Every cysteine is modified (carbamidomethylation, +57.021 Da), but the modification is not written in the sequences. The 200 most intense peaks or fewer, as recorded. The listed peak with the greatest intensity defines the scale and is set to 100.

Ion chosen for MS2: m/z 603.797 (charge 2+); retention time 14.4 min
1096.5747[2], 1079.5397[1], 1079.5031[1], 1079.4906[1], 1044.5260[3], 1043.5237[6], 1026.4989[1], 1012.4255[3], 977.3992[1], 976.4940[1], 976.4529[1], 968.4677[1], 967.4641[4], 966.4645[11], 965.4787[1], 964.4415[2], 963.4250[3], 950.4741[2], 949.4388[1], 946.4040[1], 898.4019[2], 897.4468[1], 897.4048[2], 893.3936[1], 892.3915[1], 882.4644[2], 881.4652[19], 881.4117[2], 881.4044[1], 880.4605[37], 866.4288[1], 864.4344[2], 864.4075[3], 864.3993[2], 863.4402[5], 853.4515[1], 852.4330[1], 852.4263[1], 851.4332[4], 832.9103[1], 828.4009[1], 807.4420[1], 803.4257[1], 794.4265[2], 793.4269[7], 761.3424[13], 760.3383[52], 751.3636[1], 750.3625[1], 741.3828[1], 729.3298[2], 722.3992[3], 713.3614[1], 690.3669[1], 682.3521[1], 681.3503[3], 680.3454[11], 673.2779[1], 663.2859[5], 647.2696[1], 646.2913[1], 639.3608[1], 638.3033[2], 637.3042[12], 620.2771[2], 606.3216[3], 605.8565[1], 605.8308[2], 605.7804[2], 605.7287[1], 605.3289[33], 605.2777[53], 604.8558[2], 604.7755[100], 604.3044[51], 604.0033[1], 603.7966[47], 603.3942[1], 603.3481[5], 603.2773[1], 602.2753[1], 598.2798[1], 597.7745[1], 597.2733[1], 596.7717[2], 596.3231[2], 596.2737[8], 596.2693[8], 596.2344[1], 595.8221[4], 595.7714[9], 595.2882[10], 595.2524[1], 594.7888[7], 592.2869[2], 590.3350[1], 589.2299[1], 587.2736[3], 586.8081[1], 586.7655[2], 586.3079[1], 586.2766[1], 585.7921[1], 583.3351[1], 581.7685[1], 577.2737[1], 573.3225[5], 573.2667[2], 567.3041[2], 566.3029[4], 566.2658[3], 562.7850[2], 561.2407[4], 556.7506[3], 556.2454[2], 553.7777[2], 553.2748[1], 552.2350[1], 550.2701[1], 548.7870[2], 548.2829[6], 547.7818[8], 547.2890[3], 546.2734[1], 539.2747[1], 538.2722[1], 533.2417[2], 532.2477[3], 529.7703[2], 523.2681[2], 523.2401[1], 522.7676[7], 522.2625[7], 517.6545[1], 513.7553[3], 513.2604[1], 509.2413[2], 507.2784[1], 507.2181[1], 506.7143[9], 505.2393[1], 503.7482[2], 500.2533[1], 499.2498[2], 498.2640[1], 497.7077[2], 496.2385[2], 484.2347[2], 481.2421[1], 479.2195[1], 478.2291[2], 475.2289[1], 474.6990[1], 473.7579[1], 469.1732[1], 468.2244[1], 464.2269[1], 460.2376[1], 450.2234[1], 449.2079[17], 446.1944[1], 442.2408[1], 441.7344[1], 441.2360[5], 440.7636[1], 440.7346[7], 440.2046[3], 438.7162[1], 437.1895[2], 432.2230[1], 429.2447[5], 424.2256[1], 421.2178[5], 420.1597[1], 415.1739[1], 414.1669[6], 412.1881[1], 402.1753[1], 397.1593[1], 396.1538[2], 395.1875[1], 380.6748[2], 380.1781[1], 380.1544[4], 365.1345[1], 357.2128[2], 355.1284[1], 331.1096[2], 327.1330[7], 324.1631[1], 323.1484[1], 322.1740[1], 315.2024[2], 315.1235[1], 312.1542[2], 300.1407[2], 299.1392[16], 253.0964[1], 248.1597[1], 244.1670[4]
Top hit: YYSLNHNAPK, 0.99
Chemical formula: C55H79N15O16; Cleavages seen: 8 of 9; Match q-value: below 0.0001; Order not fixed by the main ion series: P9-K10
What each peak is: 244.17 y2, 299.14 a2, 300.14 a2 isotope, 315.20 y3, 327.13 b2, 380.67 b6-H2O++, 396.15 b3-H2O, 397.16 b3-H2O isotope, 414.17 b3, 415.17 b3 isotope, 429.24 y4, 432.22 y8-NH3++, 437.19 internal-NHNA, 440.73 y8++, 441.24 y8++ isotope, 441.73 y8++ 2nd isotope, 478.23 internal-YSLN, 509.24 b4-H2O, 513.26 y9-H2O++, 513.76 y9-NH3++, 522.26 y9++, 522.77 y9++ isotope, 523.27 y9++ 2nd isotope, 566.30 y5, 567.30 y5 isotope, 594.79 prec-H2O++, 595.29 prec-NH3++, 603.80 prec++, 680.35 y6, 681.35 y6 isotope, 682.35 y6 2nd isotope, 760.34 b6-H2O, 761.34 b6-H2O isotope, 793.43 y7, 794.43 y7 isotope, 863.44 y8-NH3, 864.40 a7, 880.46 y8, 881.47 y8 isotope, 882.46 y8 2nd isotope, 892.39 b7, 893.39 b7 isotope, 946.40 b8-NH3, 963.43 b8, 1026.50 y9-NH3, 1043.52 y9, 1044.53 y9 isotope

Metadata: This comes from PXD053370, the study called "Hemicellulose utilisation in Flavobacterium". The sample comes from Flavobacterium sp. F52. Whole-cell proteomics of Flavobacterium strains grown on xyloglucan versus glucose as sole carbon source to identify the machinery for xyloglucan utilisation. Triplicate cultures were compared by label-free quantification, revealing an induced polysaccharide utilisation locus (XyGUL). Recorded for this sample: strain: DSM2064 (UW101); material: whole cells; medium: minimal A medium with glucose. Protein cleavage by trypsin. Spectra from Orbitrap Fusion.